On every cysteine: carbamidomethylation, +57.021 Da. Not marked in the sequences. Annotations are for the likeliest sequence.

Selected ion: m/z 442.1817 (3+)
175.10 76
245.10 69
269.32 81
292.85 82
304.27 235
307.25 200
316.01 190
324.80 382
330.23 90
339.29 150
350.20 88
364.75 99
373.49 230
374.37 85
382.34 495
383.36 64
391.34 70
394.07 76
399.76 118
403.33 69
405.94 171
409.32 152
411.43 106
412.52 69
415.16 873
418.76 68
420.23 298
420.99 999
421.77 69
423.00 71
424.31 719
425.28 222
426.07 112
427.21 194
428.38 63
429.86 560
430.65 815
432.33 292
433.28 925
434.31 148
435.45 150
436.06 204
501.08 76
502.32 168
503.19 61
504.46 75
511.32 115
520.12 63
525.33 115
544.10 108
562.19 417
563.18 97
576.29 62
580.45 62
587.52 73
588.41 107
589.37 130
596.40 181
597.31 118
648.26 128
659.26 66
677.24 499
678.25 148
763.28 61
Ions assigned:
y1+: 175.10
y2+: 304.27
b5++: 324.80
y5++: 339.29
b6++: 382.34
b3+: 391.34
y6++: 403.33
y3+: 433.28
y3+ 13C: 434.31
b8-H2O++ or b4-H2O+: 502.32
b8++: 511.32
b4+: 520.12
y8++: 525.33
y4+: 562.19
y4+ 13C: 563.18
y9++: 589.37
b5+: 648.26
y5-H2O+: 659.26
y5+: 677.24
y5+ 13C: 678.25
b6+: 763.28
Shortlist: {"M(+15.99)KDEQDEEER": "firm"}
Chemical formula: C50H81N15O25S | Calculated monoisotopic mass: 1323.5249 Da | Precursor mass error: -1.2 ppm | Neutral mass: 1323.523 Da

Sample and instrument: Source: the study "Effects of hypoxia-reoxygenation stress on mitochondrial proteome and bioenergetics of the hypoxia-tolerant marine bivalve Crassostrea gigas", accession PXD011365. The sample analysed here came from Magallana gigas. Experimental condition: material: gill mitochondria; extract: phosphoprotein-enriched mitochondrial proteins. Proteolytic enzyme: trypsin. Fragment m/z values are accurate only to about 0.5.